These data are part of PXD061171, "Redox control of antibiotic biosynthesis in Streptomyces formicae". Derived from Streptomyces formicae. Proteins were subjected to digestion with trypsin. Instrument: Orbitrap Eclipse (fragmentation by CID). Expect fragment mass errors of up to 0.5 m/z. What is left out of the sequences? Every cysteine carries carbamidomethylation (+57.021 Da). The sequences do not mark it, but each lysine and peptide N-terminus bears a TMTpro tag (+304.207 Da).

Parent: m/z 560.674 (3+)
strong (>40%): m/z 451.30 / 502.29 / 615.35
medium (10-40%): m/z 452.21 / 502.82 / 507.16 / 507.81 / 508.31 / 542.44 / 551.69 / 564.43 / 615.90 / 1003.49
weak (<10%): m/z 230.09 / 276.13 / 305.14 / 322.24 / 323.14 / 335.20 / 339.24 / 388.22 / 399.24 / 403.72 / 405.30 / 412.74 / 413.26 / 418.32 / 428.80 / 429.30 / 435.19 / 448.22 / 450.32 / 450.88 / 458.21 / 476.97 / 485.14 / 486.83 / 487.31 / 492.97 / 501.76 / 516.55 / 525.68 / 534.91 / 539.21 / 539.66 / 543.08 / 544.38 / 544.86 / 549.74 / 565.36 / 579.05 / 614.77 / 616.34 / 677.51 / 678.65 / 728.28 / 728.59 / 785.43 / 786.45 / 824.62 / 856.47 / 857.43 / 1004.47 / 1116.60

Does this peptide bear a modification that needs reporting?
Yes, the following: oxidation on M6.

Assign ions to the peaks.
451.30 [y1 +K], 564.43 [y2 +L], 677.51 [y3 +L], 339.24 [y3^2+], 412.74 [y4^2+ +M[Oxidation]], 476.97 [y6^2+ +GA], 418.32 [b1 +I], 565.36 [b2 +F], 785.43 [b4 +YG], 856.47 [b5 +A], 428.80 [b5^2+], 1003.49 [b6 +M[Oxidation]], 502.29 [b6^2+], 1116.60 [b7 +L], 615.35 [b8^2+ +L], 452.21 [y1 iso1], 678.65 [y3 iso1], 857.43 [b5 iso1], 1004.47 [b6 iso1]

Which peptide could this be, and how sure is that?
IFYGAM[Oxidation]LLK - confident

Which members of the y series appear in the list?
y1, y2, y3, y4 and y6.

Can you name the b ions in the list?
b1, b2, b4, b5, b6, b7 and b8.